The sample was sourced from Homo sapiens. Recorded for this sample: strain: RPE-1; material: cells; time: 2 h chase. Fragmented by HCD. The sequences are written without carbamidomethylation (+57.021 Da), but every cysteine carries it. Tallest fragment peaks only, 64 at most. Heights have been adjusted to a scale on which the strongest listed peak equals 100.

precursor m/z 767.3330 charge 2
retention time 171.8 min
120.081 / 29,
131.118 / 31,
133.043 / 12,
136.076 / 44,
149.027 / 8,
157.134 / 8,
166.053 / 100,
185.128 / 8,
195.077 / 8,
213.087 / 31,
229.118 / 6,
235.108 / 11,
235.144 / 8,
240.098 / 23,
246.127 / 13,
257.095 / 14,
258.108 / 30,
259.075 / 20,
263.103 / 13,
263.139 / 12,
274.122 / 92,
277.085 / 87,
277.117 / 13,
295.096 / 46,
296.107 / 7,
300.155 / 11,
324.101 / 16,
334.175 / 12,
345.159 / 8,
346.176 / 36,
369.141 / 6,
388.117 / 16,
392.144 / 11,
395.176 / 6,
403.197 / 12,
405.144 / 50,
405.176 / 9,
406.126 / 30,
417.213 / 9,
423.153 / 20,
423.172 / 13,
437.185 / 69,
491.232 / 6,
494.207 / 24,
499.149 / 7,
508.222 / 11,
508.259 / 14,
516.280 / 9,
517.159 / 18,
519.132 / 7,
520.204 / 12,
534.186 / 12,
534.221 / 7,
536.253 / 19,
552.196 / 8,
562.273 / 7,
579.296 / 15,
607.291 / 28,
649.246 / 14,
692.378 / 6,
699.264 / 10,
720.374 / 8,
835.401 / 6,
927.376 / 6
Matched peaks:
166.053	y1
295.096	y2
423.153	y3
552.196	y4
699.264	y5
927.376	y7
274.122	b2
437.185	b3
536.253	b4
607.291	b5
720.374	b6
835.401	b7
277.085	y2-H2O
405.144	y3-H2O
406.126	y3-NH3
534.186	y4-H2O
246.127	a2
508.259	a4
579.296	a5
692.378	a6
157.134	internal AL-CO
185.128	internal AL
229.118	internal LD
235.108	internal DF-CO
235.144	internal YV-CO
240.098	internal EQ-H2O
258.108	internal EQ
263.103	internal DF
263.139	internal YV
277.117	internal FE
296.107	internal CY-CO
300.155	internal ALD
324.101	internal CY
334.175	internal YVA
392.144	internal DFE
405.176	internal FEQ
423.172	internal CYV
494.207	internal CYVA
520.204	internal DFEQ
534.221	internal FEQE
120.081	imm F
133.043	imm C(cam)
136.076	imm Y
Interpretation: LCYVALDFEQEM(ox)
Reliability: near certain, 99%
Alternative assignments: none found
Monoisotopic mass: 1532.6527 Da; Precursor error: -0.8 ppm; Share of listed intensity explained: 77%; Precursor neutral mass: 1532.651 Da